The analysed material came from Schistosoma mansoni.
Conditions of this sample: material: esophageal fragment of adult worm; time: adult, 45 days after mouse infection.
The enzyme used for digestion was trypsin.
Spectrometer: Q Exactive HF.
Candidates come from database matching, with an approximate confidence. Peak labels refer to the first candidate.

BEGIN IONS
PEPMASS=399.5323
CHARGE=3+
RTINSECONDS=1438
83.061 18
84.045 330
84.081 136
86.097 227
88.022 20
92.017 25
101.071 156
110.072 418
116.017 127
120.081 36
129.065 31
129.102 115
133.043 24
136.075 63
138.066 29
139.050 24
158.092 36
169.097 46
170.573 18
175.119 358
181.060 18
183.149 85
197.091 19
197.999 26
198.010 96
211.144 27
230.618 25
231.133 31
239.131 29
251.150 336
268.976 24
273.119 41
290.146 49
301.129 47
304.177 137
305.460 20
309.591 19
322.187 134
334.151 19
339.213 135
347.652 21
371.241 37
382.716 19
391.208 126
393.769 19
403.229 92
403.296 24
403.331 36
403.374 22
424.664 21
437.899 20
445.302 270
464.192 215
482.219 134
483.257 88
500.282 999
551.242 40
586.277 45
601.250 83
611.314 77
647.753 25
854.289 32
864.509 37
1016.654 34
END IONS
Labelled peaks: y1 +R = 175.119; y2 +D = 290.146; y3 +L = 403.229; y4 +P = 500.282; b2 +HI = 251.150; b3 +A = 322.187; b4 +C[+57.0215] = 482.219; y1-NH3 = 158.092; y2-NH3 = 273.119; y4-NH3 = 483.257; y5-NH3 = 611.314; b3-H2O = 304.177; b5-H2O = 551.242; int PL-CO = 183.149; int PL = 211.144; imm Q-NH3 = 84.045; imm L/I = 86.097; imm Q = 101.071; imm H = 110.072; imm C(cam) = 133.043
Call: HIAC[+57.0215]SQPLDR - secure, 99%
Formula: C49H81N17O16S
Monoisotopic mass: 1195.5768 Da
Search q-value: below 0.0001
Organism: Schistosoma mansoni